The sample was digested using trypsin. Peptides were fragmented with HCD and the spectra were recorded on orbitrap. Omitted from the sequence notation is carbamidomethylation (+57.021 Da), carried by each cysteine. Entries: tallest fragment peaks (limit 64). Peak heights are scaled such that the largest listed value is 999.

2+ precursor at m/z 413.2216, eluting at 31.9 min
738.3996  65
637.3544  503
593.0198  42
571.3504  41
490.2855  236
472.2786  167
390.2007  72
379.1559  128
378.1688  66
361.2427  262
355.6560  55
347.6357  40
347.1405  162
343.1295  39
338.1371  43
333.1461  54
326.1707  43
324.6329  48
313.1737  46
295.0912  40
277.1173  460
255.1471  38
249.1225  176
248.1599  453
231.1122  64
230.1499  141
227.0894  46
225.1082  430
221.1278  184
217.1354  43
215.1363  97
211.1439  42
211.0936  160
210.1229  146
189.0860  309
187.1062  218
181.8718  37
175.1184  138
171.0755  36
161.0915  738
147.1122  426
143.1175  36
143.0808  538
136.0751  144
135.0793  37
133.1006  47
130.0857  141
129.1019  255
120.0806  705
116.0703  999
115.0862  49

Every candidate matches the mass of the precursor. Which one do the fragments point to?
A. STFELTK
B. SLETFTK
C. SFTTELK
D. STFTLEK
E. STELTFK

STFELTK (A). A count of matched b and y ions gives 7 for A, 3 for B, 3 for C, 5 for D and 4 for E.

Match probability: 0.99
Fragment assignments:
mz,ion
120.0806,F immonium
129.1019,y1-H2O
130.0857,y1-NH3
147.1122,y1
161.0915,a2
171.0755,b2-H2O
189.0860,b2
215.1363,internal LT
221.1278,internal TF-CO
230.1499,y2-H2O
231.1122,internal TF-H2O
248.1599,y2
249.1225,internal TF
277.1173,internal FE
361.2427,y3
390.2007,internal FEL
472.2786,y4-H2O
490.2855,y4
637.3544,y5
738.3996,y6